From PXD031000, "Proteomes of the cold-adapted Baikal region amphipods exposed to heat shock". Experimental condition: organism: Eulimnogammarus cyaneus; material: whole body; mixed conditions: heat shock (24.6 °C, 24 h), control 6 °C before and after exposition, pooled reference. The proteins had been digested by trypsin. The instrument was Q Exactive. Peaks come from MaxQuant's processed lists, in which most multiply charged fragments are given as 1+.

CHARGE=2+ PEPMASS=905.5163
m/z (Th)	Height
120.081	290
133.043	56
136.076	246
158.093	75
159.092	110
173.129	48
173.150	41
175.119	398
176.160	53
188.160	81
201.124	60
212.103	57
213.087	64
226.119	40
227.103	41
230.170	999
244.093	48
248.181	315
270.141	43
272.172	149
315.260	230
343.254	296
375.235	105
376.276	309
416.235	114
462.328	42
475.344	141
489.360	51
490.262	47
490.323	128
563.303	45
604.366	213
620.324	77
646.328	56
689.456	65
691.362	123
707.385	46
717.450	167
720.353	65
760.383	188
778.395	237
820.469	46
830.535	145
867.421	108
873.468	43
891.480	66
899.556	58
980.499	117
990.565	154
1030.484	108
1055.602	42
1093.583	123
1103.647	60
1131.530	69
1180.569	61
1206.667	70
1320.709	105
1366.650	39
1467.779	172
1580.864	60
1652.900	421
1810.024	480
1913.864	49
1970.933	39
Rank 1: (+229.16)-LFNLLC(+57.02)LYGNVVR [high]
PTMs: a TMT 6/10/11-plex tag on the N-terminus and carbamidomethylation on C6; Elemental formula: C81[13C]4H137N20[15N]O20S; Calculated monoisotopic mass: 1809.0174 Da; Precursor error: +0.4 ppm; Intensity explained: 55%; Measured neutral mass: 1809.018 Da; Order taken from the database: Y8-V12
Marked peaks: y1+ (175.119) | y6+ (707.385) | y7+ (820.469) | y8+ (980.499) | y9+ (1093.583) | y10+ (1206.667) | y11+ (1320.709) | y12+ (1467.779) | b1+ (343.254) | b2+ (490.323) | b3+ (604.366) | b4+ (717.450) | b5+ (830.535) | b6+ (990.565) | b7+ (1103.647) | y1-NH3+ (158.093) | a1+ (315.260) | a2+ (462.328) | a4+ (689.456) | p+ (1810.024) | F immonium (120.081) | C(cam) immonium (133.043) | Y immonium (136.076) | tag ion (230.170)